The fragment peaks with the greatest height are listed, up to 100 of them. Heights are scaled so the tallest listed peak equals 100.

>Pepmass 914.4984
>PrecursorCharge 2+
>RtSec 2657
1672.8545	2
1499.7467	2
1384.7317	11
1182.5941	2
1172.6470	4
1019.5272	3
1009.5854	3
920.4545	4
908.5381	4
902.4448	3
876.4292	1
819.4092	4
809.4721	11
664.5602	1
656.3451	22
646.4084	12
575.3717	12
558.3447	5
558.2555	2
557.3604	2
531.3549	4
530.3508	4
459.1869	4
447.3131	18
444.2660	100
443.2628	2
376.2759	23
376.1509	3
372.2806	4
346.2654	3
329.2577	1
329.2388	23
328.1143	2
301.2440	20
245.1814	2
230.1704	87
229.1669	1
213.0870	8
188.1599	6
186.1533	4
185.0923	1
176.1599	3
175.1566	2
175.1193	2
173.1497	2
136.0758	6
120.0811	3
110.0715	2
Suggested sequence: [+229.1629]-VDPDYTVYAQAK[+229.1629] 0.99
PTMs: a TMT 6/10/11-plex tag on the N-terminus and a TMT 6/10/11-plex tag on K12; Chemical formula: C78[13C]8H132N16[15N]2O25; Monoisotopic mass: 1826.9820 Da; Error: +0.1 ppm; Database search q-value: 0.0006; Source protein: Neutral alpha-glucosidase C (Ganc, Q8BVW0); Position in protein: 426-437; Taxon: Mus musculus; Neutral mass: 1826.982 Da; Stretches of unproven order: P3-D4
Fragment matches: imm Y = 136.0758, internal-DP-CO = 185.0923, internal-DP = 213.0870, tag ion = 230.1704, a1 = 301.2440, internal-DPD = 328.1143, b1 = 329.2388, internal-PDY = 376.1509, y1 = 376.2759, b2 = 444.2660, y2 = 447.3131, y3-H2O = 557.3604, y3-NH3 = 558.3447, y3 = 575.3717, y4 = 646.4084, b4 = 656.3451, y5 = 809.4721, b5 = 819.4092, b6-H2O = 902.4448, y6 = 908.5381, b6 = 920.4545, y7 = 1009.5854, b7 = 1019.5272, y8 = 1172.6470, b8 = 1182.5941, y10 = 1384.7317, y11 = 1499.7467

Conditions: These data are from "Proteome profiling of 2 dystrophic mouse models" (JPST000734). The sample was obtained from Mus musculus. Sample details: strain: C57BL/6 background; material: tibialis anterior muscle; health: mixed: healthy and Duchenne muscular dystrophy models; multiplexed genotypes: wild type, mdx, mdx52 (3 mice each); fraction: IEF fraction 22. Peptides were produced with trypsin as the protease. Mass spectrometer Q Exactive, fragmentation HCD.